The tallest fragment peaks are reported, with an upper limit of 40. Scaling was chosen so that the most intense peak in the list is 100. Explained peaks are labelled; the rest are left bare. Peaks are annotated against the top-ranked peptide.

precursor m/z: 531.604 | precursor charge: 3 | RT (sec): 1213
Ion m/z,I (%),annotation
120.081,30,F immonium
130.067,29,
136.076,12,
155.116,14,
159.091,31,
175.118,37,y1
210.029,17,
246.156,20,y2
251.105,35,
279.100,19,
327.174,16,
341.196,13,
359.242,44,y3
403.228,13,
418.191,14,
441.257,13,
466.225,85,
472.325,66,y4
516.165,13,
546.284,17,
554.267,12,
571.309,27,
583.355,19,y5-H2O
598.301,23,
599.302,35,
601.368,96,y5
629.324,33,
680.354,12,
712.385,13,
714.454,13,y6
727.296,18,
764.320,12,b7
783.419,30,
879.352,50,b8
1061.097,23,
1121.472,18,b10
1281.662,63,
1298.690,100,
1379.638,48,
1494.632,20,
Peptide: DKNFSGDDLEIIAR
Estimated confidence: 99%
Modifications: none
Molecular formula: C68H109N19O25
Theoretical neutral mass: 1591.7842 Da
Cleavages seen: 7 of 13
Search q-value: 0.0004
Order not shown by the fragments: D1-D7

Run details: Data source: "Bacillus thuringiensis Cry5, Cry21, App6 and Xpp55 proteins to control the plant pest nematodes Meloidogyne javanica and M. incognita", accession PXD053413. Species of origin: Bacillus thuringiensis. Protein (10 µg) reduced with DTT, alkylated with iodoacetamide, trypsin digested; nanoLC on C18 (7–40% acetonitrile, 20 min) with data-dependent acquisition on a TripleTOF 6600plus. Digestion protease: trypsin. Spectra from TripleTOF 6600.